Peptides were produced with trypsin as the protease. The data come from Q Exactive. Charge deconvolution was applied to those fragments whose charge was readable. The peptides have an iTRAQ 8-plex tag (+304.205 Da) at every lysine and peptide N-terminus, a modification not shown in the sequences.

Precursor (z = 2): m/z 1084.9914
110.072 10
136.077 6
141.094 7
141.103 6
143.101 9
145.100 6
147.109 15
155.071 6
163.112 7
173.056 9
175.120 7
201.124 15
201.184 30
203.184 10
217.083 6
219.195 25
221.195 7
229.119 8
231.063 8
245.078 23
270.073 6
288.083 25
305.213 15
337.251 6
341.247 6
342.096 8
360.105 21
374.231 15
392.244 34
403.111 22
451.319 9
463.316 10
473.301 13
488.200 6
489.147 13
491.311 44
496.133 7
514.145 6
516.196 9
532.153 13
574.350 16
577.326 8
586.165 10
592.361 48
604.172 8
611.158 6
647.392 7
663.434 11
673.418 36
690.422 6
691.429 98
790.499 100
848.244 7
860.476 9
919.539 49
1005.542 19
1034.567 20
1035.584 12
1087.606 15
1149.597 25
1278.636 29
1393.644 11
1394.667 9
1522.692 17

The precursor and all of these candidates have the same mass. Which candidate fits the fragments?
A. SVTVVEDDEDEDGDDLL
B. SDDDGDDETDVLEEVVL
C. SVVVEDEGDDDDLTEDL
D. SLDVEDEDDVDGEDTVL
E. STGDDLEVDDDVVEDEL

Candidate A. b and y ions with a match: 10 for A, 1 for B, 2 for C, 1 for D and 1 for E.

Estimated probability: 99%
Interpreted peaks: internal DG = 173.056 | internal VT = 201.124 | internal ED-CO = 217.083 | internal VE = 229.119 | internal DD = 231.063 | internal ED = 245.078 | internal DGD = 288.083 | whole tag = 305.213 | internal EDD-H2O = 342.096 | internal EDD = 360.105 | b1 = 392.244 | internal DGDD = 403.111 | a2 = 463.316 | b2-H2O = 473.301 | internal EDDE = 489.147 | b2 = 491.311 | b3-H2O = 574.350 | b3 = 592.361 | a4 = 663.434 | b4-H2O = 673.418 | b4 = 691.429 | b5 = 790.499 | b6 = 919.539 | b7 = 1034.567 | b8 = 1149.597 | b9 = 1278.636 | b11 = 1522.692